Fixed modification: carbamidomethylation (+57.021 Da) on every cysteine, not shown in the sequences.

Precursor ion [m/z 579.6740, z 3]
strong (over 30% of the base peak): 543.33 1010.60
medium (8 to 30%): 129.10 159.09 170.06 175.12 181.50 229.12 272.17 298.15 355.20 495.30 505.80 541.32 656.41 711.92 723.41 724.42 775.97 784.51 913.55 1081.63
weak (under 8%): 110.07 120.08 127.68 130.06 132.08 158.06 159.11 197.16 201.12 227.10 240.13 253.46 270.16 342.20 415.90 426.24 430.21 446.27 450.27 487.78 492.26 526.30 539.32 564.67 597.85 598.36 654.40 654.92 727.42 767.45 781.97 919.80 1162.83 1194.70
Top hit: WKDLIAPEKLPGLTR
P(correct): 99%
Formula: C81H133N21O21
Theoretical neutral mass: 1735.9985 Da
Error: +1.0 ppm
Explained intensity: 70%
Cleavages seen: 11 of 14
Neutral mass: 1736.000 Da
Order not fixed by the main ion series: G12-T14
Assigned peaks: 543.33 -> y5, 1010.60 -> y9, 711.92 -> y13(2+), 505.80 -> y9(2+), 298.15 -> b2-NH3, 656.41 -> y6, 159.09 -> immonium W, 272.17 -> y5(2+), 541.32 -> y10(2+), 1081.63 -> y10, 355.20 -> internal PEK, 775.97 -> y14(2+), 784.51 -> y7, 175.12 -> y1, 229.12 -> internal DL, 913.55 -> y8, 430.21 -> b3, 342.20 -> internal DLI, 426.24 -> internal APEK, 654.40 -> y12(2+), 227.10 -> internal PE, 727.42 -> b6, 1194.70 -> b10, 597.85 -> b10(2+), 767.45 -> y14-NH3(2+), 446.27 -> y4, 526.30 -> y5-NH3, 201.12 -> internal DL-CO

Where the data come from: Species sampled: Toxoplasma gondii ME49. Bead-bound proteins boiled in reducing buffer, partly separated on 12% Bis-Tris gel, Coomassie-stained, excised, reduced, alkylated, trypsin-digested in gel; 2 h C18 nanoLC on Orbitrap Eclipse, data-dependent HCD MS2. Recorded for this sample: strain: ME49; extract: in-gel tryptic digest. Protease: trypsin. Recorded on Orbitrap Eclipse.